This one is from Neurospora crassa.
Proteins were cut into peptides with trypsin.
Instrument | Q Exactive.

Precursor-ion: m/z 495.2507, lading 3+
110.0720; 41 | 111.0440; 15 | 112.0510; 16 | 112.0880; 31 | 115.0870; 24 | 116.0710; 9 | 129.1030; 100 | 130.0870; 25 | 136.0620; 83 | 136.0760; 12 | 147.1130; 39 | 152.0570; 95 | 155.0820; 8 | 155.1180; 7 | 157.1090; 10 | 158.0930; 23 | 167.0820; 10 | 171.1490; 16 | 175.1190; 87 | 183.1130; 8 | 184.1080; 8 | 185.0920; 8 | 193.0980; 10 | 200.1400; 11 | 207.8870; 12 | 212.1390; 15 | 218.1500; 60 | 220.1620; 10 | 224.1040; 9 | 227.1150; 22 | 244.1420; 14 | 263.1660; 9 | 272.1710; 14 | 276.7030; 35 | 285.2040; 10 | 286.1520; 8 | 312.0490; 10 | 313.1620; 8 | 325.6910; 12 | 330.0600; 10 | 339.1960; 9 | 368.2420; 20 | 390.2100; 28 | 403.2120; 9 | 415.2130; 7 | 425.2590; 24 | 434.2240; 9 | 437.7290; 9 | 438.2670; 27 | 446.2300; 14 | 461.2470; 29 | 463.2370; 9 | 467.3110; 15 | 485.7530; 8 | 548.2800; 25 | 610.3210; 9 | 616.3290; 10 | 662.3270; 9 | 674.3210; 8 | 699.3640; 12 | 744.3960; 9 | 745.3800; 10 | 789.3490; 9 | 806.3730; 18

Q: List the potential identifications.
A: RKT(+79.97)VLGSNSASQR
Posterior probability: 98%

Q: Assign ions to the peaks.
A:
175.1190  y_1
390.2100  y_3
461.2470  y_4
548.2800  y_5
662.3270  y_6
806.3730  y_8
285.2040  b_2
157.1090  y_1-H2O
158.0930  y_1-NH3
286.1520  y_2-NH3
789.3490  y_8-NH3
368.2420  b_3-H3PO4
467.3110  b_4-H3PO4
112.0880  imm R-NH3

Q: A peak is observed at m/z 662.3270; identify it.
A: m/z 662.3270 is identified as y_6, representing the last 6 residues (NSASQR), charge 1+.

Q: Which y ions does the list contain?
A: y1, y3, y4, y5, y6 and y8.